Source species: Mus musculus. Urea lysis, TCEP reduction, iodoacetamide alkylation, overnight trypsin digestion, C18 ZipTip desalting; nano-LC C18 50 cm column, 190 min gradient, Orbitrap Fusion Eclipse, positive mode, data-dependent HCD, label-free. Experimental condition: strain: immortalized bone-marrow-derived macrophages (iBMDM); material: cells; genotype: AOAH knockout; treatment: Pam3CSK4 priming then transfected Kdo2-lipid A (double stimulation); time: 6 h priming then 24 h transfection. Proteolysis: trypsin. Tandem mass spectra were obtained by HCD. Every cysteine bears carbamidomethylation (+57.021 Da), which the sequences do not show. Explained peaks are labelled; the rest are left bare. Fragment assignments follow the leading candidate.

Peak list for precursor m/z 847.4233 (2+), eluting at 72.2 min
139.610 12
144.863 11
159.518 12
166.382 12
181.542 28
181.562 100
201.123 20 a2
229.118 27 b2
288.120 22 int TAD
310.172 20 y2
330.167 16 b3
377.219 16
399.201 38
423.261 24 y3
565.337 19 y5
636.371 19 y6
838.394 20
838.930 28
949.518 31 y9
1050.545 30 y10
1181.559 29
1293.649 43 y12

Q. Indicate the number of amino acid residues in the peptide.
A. Residues: 16.

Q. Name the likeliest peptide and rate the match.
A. DITADQTNAQAAALYK
Match confidence: 0.99

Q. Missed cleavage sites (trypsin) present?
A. Missed cleavages: none.